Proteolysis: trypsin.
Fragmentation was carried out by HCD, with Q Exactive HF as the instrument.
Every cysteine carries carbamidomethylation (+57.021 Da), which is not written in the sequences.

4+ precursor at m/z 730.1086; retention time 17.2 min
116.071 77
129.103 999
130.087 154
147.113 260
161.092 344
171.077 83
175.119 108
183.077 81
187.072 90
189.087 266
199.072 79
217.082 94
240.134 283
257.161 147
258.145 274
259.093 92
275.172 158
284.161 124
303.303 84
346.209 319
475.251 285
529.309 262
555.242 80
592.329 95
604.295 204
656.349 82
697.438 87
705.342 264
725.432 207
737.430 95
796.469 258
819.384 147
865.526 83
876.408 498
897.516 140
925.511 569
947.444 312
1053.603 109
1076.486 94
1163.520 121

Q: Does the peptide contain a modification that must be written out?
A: No, none.

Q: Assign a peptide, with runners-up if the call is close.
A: TSLARPVAEKEEGEKESEAGNTEEAQK - confident

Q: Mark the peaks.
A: {"y1": 147.113, "y2": 275.172, "y3": 346.209, "y4": 475.251, "y5": 604.295, "y6": 705.342, "y7": 819.384, "y8": 876.408, "y9": 947.444, "y10": 1076.486, "y11": 1163.520, "b2": 189.087, "b5": 529.309, "b7": 725.432, "b8": 796.469, "b9": 925.511, "b10": 1053.603, "b12^2+": 656.349, "y1-H2O": 129.103, "y1-NH3": 130.087, "y2-H2O": 257.161, "y2-NH3": 258.145, "b2-H2O": 171.077, "b3-H2O": 284.161, "a2": 161.092, "a7": 697.438, "a9": 897.516, "int EG": 187.072, "int ES-H2O": 199.072, "int ES": 217.082, "int EE": 259.093}

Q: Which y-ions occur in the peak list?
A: y1, y2, y3, y4, y5, y6, y7, y8, y9, y10 and y11.

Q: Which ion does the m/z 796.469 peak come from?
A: The ion at m/z 796.469 is b8, corresponding to the first 8 residues (TSLARPVA), charge 1+.

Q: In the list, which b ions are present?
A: b2, b5, b7, b8, b9, b10 and b12.